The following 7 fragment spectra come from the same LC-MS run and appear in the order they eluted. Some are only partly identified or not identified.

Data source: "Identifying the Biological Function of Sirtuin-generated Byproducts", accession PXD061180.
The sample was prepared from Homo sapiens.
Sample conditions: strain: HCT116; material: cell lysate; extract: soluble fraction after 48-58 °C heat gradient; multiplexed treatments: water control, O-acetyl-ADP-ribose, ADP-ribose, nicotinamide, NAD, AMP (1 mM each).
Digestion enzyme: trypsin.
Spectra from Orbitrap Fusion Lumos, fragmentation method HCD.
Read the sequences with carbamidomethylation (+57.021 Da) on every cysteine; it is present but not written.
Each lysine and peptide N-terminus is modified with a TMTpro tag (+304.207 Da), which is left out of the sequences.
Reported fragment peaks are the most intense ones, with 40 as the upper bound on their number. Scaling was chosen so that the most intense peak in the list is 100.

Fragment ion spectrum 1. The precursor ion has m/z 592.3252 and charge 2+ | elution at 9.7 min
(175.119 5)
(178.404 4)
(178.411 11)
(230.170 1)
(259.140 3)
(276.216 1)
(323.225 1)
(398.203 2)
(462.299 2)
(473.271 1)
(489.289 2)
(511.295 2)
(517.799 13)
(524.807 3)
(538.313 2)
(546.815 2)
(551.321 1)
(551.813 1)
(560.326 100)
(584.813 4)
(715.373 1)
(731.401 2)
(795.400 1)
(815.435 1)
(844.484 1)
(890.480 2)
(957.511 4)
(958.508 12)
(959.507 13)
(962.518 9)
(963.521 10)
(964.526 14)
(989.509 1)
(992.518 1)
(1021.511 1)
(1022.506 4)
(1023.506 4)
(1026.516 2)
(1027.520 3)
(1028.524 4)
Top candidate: M(ox)QNTLTR - moderate
Assigned peaks:
(175.119 5) (y1)
(178.404 4) (unassigned)
(178.411 11) (unassigned)
(230.170 1) (unassigned)
(259.140 3) (y2-NH3)
(276.216 1) (unassigned)
(323.225 1) (unassigned)
(398.203 2) (unassigned)
(462.299 2) (unassigned)
(473.271 1) (y4-NH3)
(489.289 2) (unassigned)
(511.295 2) (unassigned)
(517.799 13) (unassigned)
(524.807 3) (unassigned)
(538.313 2) (unassigned)
(546.815 2) (unassigned)
(551.321 1) (unassigned)
(551.813 1) (unassigned)
(560.326 100) (prec-CH4SO^2+)
(584.813 4) (unassigned)
(715.373 1) (y6-NH3)
(731.401 2) (b4-CH4SO)
(795.400 1) (b4)
(815.435 1) (unassigned)
(844.484 1) (b5-CH4SO)
(890.480 2) (b5-H2O)
(957.511 4) (unassigned)
(958.508 12) (unassigned)
(959.507 13) (unassigned)
(962.518 9) (unassigned)
(963.521 10) (unassigned)
(964.526 14) (unassigned)
(989.509 1) (unassigned)
(992.518 1) (b6-NH3)
(1021.511 1) (unassigned)
(1022.506 4) (unassigned)
(1023.506 4) (unassigned)
(1026.516 2) (unassigned)
(1027.520 3) (unassigned)
(1028.524 4) (unassigned)

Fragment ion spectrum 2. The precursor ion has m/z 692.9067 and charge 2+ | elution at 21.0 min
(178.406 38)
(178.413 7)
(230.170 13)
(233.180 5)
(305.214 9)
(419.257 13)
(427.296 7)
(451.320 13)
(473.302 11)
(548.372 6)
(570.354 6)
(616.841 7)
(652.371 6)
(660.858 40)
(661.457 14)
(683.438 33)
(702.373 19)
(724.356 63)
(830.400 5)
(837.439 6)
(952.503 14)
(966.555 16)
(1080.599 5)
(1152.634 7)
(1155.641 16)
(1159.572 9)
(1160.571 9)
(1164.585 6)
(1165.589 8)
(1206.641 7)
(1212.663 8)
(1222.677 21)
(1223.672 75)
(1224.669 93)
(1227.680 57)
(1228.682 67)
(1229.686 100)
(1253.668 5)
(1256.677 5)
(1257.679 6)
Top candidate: NPADLPK + a sodium ion in place of a proton (+21.982 Da) (site open) - strong
Protein: Elongation factor 2 (EEF2, P13639)
Assigned peaks:
(178.406 38) (unassigned)
(178.413 7) (unassigned)
(230.170 13) (unassigned)
(233.180 5) (unassigned)
(305.214 9) (whole tag)
(419.257 13) (b1)
(427.296 7) (unassigned)
(451.320 13) (y1)
(473.302 11) (unassigned)
(548.372 6) (y2)
(570.354 6) (unassigned)
(616.841 7) (unassigned)
(652.371 6) (unassigned)
(660.858 40) (unassigned)
(661.457 14) (y3)
(683.438 33) (unassigned)
(702.373 19) (unassigned)
(724.356 63) (b4)
(830.400 5) (unassigned)
(837.439 6) (b5)
(952.503 14) (unassigned)
(966.555 16) (y6)
(1080.599 5) (unassigned)
(1152.634 7) (unassigned)
(1155.641 16) (unassigned)
(1159.572 9) (unassigned)
(1160.571 9) (unassigned)
(1164.585 6) (unassigned)
(1165.589 8) (unassigned)
(1206.641 7) (unassigned)
(1212.663 8) (unassigned)
(1222.677 21) (unassigned)
(1223.672 75) (unassigned)
(1224.669 93) (unassigned)
(1227.680 57) (unassigned)
(1228.682 67) (unassigned)
(1229.686 100) (unassigned)
(1253.668 5) (unassigned)
(1256.677 5) (unassigned)
(1257.679 6) (unassigned)

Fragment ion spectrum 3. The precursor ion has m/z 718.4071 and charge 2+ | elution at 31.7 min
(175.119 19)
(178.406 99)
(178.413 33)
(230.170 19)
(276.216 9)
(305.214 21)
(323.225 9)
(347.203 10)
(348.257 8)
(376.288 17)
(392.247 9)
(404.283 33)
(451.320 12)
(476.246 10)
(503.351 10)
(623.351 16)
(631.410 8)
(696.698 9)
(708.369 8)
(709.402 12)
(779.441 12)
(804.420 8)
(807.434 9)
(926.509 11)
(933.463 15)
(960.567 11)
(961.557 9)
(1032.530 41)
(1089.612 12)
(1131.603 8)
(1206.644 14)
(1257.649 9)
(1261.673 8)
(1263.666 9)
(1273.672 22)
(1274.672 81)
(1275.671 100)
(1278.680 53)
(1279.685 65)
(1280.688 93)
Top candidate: VVQSLEQ(deam)TAR - very strong
Protein: Translin (TSN, Q15631) | Order not shown by the fragments: S4-E6, T8-A9
Assigned peaks:
(175.119 19) (y1)
(178.406 99) (unassigned)
(178.413 33) (unassigned)
(230.170 19) (unassigned)
(276.216 9) (unassigned)
(305.214 21) (whole tag)
(323.225 9) (unassigned)
(347.203 10) (y3)
(348.257 8) (unassigned)
(376.288 17) (a1)
(392.247 9) (unassigned)
(404.283 33) (b1)
(451.320 12) (unassigned)
(476.246 10) (y4)
(503.351 10) (b2)
(623.351 16) (unassigned)
(631.410 8) (b3)
(696.698 9) (unassigned)
(708.369 8) (unassigned)
(709.402 12) (prec-H2O^2+)
(779.441 12) (unassigned)
(804.420 8) (unassigned)
(807.434 9) (unassigned)
(926.509 11) (unassigned)
(933.463 15) (y8)
(960.567 11) (b6)
(961.557 9) (unassigned)
(1032.530 41) (y9)
(1089.612 12) (b7)
(1131.603 8) (unassigned)
(1206.644 14) (unassigned)
(1257.649 9) (unassigned)
(1261.673 8) (unassigned)
(1263.666 9) (unassigned)
(1273.672 22) (unassigned)
(1274.672 81) (unassigned)
(1275.671 100) (unassigned)
(1278.680 53) (unassigned)
(1279.685 65) (unassigned)
(1280.688 93) (unassigned)

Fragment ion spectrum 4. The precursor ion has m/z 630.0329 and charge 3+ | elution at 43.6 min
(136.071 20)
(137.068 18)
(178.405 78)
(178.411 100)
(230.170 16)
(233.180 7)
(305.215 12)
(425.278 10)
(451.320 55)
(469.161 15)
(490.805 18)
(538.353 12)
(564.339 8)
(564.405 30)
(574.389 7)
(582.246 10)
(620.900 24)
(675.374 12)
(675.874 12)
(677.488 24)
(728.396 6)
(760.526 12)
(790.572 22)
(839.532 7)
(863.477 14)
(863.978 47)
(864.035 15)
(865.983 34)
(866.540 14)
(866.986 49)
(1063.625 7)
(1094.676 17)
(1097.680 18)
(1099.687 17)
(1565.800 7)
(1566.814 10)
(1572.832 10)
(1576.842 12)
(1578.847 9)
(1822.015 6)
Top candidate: AVVFRDIEDSK at M+1 - weak
Assigned peaks:
(136.071 20) (unassigned)
(137.068 18) (unassigned)
(178.405 78) (unassigned)
(178.411 100) (unassigned)
(230.170 16) (unassigned)
(233.180 7) (unassigned)
(305.215 12) (whole tag)
(425.278 10) (unassigned)
(451.320 55) (y1)
(469.161 15) (unassigned)
(490.805 18) (unassigned)
(538.353 12) (y2)
(564.339 8) (unassigned)
(564.405 30) (unassigned)
(574.389 7) (b3)
(582.246 10) (unassigned)
(620.900 24) (unassigned)
(675.374 12) (b9^2+)
(675.874 12) (b9^2+ M+1)
(677.488 24) (unassigned)
(728.396 6) (unassigned)
(760.526 12) (unassigned)
(790.572 22) (unassigned)
(839.532 7) (unassigned)
(863.477 14) (unassigned)
(863.978 47) (unassigned)
(864.035 15) (unassigned)
(865.983 34) (unassigned)
(866.540 14) (unassigned)
(866.986 49) (unassigned)
(1063.625 7) (unassigned)
(1094.676 17) (unassigned)
(1097.680 18) (unassigned)
(1099.687 17) (unassigned)
(1565.800 7) (unassigned)
(1566.814 10) (unassigned)
(1572.832 10) (unassigned)
(1576.842 12) (unassigned)
(1578.847 9) (unassigned)
(1822.015 6) (unassigned)

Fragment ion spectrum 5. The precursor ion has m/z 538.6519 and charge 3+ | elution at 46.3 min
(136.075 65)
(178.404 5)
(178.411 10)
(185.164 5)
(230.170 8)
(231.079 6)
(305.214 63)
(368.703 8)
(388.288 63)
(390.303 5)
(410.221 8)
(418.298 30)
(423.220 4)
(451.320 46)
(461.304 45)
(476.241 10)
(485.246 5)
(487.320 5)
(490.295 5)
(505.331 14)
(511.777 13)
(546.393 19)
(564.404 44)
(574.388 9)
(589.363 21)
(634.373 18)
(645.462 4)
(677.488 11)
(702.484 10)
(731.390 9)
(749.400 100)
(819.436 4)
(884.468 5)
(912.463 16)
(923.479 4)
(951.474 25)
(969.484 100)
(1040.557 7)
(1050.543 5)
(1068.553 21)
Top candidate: no confident match

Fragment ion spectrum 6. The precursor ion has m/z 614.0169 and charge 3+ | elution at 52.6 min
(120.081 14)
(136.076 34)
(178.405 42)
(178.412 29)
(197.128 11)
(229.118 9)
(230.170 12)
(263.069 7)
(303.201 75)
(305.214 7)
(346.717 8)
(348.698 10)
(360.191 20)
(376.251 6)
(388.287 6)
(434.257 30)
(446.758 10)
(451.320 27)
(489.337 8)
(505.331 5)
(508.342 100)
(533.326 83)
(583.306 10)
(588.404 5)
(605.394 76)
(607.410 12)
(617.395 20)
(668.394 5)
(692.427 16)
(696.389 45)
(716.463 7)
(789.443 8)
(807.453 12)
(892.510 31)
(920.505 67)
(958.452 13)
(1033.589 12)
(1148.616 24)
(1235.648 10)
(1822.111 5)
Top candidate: EVYE(-h2o)LLDSPGK - strong
Protein: Bifunctional phosphoribosylaminoimidazole carboxylase/phosphoribosylaminoimidazole succinocarboxamide synthetase (PAICS, P22234) | Order not shown by the fragments: E4-L5
Assigned peaks:
(120.081 14) (unassigned)
(136.076 34) (Imm-Y)
(178.405 42) (unassigned)
(178.412 29) (unassigned)
(197.128 11) (unassigned)
(229.118 9) (internal LD)
(230.170 12) (unassigned)
(263.069 7) (unassigned)
(303.201 75) (y3^2+)
(305.214 7) (whole tag)
(346.717 8) (y4^2+)
(348.698 10) (unassigned)
(360.191 20) (unassigned)
(376.251 6) (unassigned)
(388.287 6) (unassigned)
(434.257 30) (b1)
(446.758 10) (unassigned)
(451.320 27) (y1)
(489.337 8) (unassigned)
(505.331 5) (a2)
(508.342 100) (y2)
(533.326 83) (b2)
(583.306 10) (unassigned)
(588.404 5) (unassigned)
(605.394 76) (y3)
(607.410 12) (unassigned)
(617.395 20) (unassigned)
(668.394 5) (a3)
(692.427 16) (y4)
(696.389 45) (b3)
(716.463 7) (unassigned)
(789.443 8) (y5-H2O)
(807.453 12) (y5)
(892.510 31) (a5)
(920.505 67) (b5)
(958.452 13) (unassigned)
(1033.589 12) (b6)
(1148.616 24) (b7)
(1235.648 10) (b8)
(1822.111 5) (unassigned)

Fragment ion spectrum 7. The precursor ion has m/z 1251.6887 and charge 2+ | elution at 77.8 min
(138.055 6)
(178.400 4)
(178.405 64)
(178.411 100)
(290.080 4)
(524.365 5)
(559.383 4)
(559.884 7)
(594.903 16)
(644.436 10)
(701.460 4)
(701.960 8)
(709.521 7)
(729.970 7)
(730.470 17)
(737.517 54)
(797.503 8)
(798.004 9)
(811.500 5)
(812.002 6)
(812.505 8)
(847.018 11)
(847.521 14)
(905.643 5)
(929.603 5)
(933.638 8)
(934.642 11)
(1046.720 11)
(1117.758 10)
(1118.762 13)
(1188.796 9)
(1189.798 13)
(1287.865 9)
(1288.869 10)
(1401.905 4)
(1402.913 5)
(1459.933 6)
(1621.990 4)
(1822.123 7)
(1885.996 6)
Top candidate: KPVIAAVNGYAFGGGCELA - very strong
Protein: Enoyl-CoA hydratase, mitochondrial (ECHS1, P30084) | Specificity: one end was not made by the enzyme | Order not shown by the fragments: P2-V3, F12-A19
Assigned peaks:
(138.055 6) (unassigned)
(178.400 4) (unassigned)
(178.405 64) (unassigned)
(178.411 100) (unassigned)
(290.080 4) (unassigned)
(524.365 5) (unassigned)
(559.383 4) (unassigned)
(559.884 7) (unassigned)
(594.903 16) (unassigned)
(644.436 10) (unassigned)
(701.460 4) (unassigned)
(701.960 8) (unassigned)
(709.521 7) (a1)
(729.970 7) (b9^2+)
(730.470 17) (unassigned)
(737.517 54) (b1)
(797.503 8) (unassigned)
(798.004 9) (unassigned)
(811.500 5) (b10^2+)
(812.002 6) (b10^2+ M+1)
(812.505 8) (b10^2+ M+2)
(847.018 11) (b11^2+)
(847.521 14) (b11^2+ M+1)
(905.643 5) (a3)
(929.603 5) (unassigned)
(933.638 8) (b3)
(934.642 11) (unassigned)
(1046.720 11) (b4)
(1117.758 10) (b5)
(1118.762 13) (b5 M+1)
(1188.796 9) (b6)
(1189.798 13) (unassigned)
(1287.865 9) (b7)
(1288.869 10) (b7 M+1)
(1401.905 4) (b8)
(1402.913 5) (b8 M+1)
(1459.933 6) (unassigned)
(1621.990 4) (b10)
(1822.123 7) (unassigned)
(1885.996 6) (unassigned)